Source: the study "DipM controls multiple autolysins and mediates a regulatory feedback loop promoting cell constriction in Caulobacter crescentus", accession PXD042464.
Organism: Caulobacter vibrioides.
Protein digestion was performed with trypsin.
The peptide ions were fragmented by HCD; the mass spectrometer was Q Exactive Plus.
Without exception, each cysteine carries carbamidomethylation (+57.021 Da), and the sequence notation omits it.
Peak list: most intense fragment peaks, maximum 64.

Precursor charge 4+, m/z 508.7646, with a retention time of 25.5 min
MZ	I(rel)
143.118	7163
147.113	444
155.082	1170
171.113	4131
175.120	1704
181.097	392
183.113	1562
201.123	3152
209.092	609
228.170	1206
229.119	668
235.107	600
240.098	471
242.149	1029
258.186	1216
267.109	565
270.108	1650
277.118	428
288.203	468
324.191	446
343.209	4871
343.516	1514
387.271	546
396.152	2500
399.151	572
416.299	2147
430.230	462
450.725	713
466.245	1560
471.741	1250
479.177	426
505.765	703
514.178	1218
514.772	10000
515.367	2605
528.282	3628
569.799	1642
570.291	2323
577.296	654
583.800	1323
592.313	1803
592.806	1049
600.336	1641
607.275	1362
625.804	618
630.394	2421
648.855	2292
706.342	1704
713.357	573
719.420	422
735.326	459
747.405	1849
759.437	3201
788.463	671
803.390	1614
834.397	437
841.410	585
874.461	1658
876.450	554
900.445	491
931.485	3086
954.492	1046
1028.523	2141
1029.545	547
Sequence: AVVKSDFEQPGDEDVLRK
Estimated confidence: 0.99
Formula: C88H142N24O31
Calculated mass: 2031.0273 Da
Precursor mass error: +1.0 ppm
Bonds covered: 12 of 17
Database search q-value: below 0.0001
From protein: DUF1476 domain-containing protein (CCNA_02575, A0A0H3CAW0)
Neutral mass: 2031.029 Da
Residues whose order the peaks leave open: A1-V2, V3-D6, L16-R17
Peaks accounted for:
  147.113 y1 +K
  416.299 y3 +LR
  515.367 y4 +V
  258.186 y4^2+
  630.394 y5 +D
  759.437 y6 +E
  874.461 y7 +D
  931.485 y8 +G
  466.245 y8^2+
  514.772 y9^2+ +P
  343.516 y9^3+
  171.113 b2 +AV
  600.336 b6
  747.405 b7 +F
  876.450 b8 +E
  505.765 y9-18^2+
  569.799 y10-18^2+
  570.291 y10-17^2+
  143.118 a2
  155.082 int. PG
  228.170 int. VK
  270.108 int. PGD
  277.118 int. FE
  399.151 int. PGDE
  430.230 int. VKSD
  479.177 int. SDFE
  514.178 int. PGDED